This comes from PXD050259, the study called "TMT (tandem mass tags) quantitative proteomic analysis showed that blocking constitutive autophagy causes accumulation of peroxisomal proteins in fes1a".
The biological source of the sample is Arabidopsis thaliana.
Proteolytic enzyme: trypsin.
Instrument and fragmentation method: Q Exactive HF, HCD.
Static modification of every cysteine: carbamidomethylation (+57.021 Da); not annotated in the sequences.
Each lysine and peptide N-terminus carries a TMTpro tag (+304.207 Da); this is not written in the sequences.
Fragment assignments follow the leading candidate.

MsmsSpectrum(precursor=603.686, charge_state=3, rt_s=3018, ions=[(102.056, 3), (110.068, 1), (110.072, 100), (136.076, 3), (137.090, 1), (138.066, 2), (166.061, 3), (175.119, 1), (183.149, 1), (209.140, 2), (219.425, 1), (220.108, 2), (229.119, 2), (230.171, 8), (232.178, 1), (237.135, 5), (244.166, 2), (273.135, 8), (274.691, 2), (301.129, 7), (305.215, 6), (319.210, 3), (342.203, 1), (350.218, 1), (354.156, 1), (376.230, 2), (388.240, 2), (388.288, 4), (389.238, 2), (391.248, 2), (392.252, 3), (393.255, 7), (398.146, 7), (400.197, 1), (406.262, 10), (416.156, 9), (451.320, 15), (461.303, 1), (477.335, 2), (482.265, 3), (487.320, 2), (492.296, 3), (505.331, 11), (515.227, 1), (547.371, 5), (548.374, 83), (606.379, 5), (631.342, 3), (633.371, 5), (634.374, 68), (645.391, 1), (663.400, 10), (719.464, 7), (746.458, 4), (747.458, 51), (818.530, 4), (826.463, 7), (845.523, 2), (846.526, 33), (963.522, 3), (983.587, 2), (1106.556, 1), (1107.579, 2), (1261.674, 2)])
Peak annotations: imm(E) = 102.056, imm(H) = 110.072, imm(Y) = 136.076, internal-VH-CO = 209.140, internal-VE = 229.119, internal-VH = 237.135, internal-HY-CO = 273.135, y2++ = 274.691, internal-HY = 301.129, cleaved tag = 305.215, internal-VEI = 342.203, internal-IVH = 350.218, internal-VHY = 400.197, b1 = 406.262, internal-HYD = 416.156, y1 = 451.320, a2 = 477.335, y5++ = 482.265, b2-H2O = 487.320, b6++ = 492.296, b2 = 505.331, internal-VHYD = 515.227, y2 = 548.374, a3 = 606.379, b8++ = 631.342, b3 = 634.374, y3-H2O = 645.391, y3 = 663.400, a4 = 719.464, b4 = 747.458, a5 = 818.530, y4 = 826.463, b5 = 846.526, y5 = 963.522, b6 = 983.587, b8 = 1261.674
Possible identities:
- TVEIVHYDPK (confidence 99%)
Intensity explained: 86%
Bonds covered: 9 of 9
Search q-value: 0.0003